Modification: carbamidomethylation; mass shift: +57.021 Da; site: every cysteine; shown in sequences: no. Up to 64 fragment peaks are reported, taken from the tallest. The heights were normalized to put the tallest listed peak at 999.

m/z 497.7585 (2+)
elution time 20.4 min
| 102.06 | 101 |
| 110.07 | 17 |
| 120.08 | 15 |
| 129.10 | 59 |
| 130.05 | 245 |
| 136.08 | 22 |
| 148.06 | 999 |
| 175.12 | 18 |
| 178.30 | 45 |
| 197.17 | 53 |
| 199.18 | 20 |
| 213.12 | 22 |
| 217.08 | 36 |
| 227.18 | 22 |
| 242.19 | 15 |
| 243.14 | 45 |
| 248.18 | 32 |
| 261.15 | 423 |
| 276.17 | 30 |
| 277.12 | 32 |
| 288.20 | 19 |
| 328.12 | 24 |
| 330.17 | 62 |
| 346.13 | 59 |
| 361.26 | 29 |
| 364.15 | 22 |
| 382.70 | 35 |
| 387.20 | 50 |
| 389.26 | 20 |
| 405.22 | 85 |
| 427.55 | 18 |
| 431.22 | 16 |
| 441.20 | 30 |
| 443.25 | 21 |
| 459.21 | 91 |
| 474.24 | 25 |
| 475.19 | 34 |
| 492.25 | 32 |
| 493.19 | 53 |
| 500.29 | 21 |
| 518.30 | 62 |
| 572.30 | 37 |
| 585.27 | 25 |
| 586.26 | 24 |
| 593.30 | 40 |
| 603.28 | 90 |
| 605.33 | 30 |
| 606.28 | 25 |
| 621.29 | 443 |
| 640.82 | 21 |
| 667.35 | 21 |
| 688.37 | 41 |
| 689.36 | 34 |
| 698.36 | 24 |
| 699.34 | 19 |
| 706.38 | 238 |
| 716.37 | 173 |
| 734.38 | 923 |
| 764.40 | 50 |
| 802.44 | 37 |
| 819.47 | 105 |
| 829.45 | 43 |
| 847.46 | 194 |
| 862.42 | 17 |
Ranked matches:
  KFESEILE [99%]
PTMs: none
Elemental formula: C45H71N9O16
Calculated mass: 993.5019 Da
Matched intensity: 84%
Bond coverage: 6 of 7
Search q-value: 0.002
Source protein: ATP-dependent RNA helicase A (DHX9, Q08211)
Species: Homo sapiens
Neutral mass: 993.502 Da
Labelled peaks: 102.06 immonium E | 120.08 immonium F | 130.05 y1-H2O | 148.06 y1 | 199.18 internal IL-CO | 217.08 internal ES | 227.18 internal IL | 243.14 y2-H2O | 248.18 a2 | 261.15 y2 | 276.17 b2 | 277.12 internal FE | 328.12 internal ESE-H2O | 330.17 internal SEI | 346.13 internal ESE | 364.15 internal FES | 387.20 b3-H2O | 405.22 b3 | 443.25 internal SEIL | 459.21 internal ESEI | 474.24 b4-H2O | 492.25 b4 | 493.19 internal FESE | 572.30 y5-H2O | 593.30 a5 | 603.28 b5-H2O | 621.29 b5 | 706.38 a6 | 716.37 b6-H2O | 734.38 b6 | 819.47 a7 | 829.45 b7-H2O | 847.46 b7

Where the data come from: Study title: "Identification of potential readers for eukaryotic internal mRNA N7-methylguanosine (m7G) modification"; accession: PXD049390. The sample originates from Homo sapiens. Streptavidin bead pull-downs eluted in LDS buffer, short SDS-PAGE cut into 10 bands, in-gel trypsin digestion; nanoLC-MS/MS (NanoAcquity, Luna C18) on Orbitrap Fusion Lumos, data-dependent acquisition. Experimental condition: strain: HepG2; material: cell lysate; extract: biotinylated RNA probe streptavidin pull-down; fraction: gel band 02. Enzyme: trypsin. The mass spectrometer used for acquisition was Orbitrap Fusion Lumos.